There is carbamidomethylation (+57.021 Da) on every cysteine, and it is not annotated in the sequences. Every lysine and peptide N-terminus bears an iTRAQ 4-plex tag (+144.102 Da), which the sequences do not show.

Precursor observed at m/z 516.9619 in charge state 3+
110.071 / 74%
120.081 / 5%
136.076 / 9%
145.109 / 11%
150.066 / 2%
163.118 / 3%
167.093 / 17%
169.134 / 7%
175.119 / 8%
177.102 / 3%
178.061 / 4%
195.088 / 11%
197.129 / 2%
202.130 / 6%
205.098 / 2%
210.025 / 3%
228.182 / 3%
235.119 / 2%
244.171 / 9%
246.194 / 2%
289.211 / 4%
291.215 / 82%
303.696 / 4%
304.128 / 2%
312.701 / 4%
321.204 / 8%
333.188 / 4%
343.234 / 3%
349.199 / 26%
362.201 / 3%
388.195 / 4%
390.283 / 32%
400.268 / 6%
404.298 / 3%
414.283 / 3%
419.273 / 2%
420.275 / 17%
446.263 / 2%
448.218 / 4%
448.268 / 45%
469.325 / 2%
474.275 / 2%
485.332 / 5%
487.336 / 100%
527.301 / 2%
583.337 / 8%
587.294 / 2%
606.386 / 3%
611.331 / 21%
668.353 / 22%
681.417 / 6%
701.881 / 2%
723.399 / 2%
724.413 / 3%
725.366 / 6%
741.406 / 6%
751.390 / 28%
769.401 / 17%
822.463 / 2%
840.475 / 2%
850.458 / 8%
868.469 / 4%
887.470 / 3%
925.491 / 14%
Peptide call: GFVYGTVGHPVK
Confidence in the match: very strong, 99%
Modified residues: only the fixed ones; Elemental formula: C68[13C]6H113N17[15N]2O17; Share of listed intensity explained: 86%; Backbone bonds with an ion: 11 of 11; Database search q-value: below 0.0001; Order taken from the database: none
Assigned peaks:
ion	m/z
immonium H	110.071
immonium F	120.081
immonium Y	136.076
tag ion	145.109
GH-CO internal	167.093
PV-CO internal	169.134
GH internal	195.088
PV internal	197.129
b1	202.130
HP internal	235.119
y3^2	244.171
y1	291.215
y4^2	312.701
a2	321.204
b2	349.199
y2	390.283
a3	420.275
b3	448.268
y3-H2O	469.325
y3	487.336
a4	583.337
y4-H2O	606.386
b4	611.331
b5	668.353
y5	681.417
a6	741.406
b6-H2O	751.390
b6	769.401
a7	840.475
b7-H2O	850.458
b7	868.469
b8	925.491

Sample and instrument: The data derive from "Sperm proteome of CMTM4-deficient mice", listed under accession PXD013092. Species sampled: Mus musculus. Experimental condition: material: sperm; itraq mix: Cmtm4 knockout and wild type. The enzyme used for digestion was trypsin. The spectra were recorded on Q Exactive.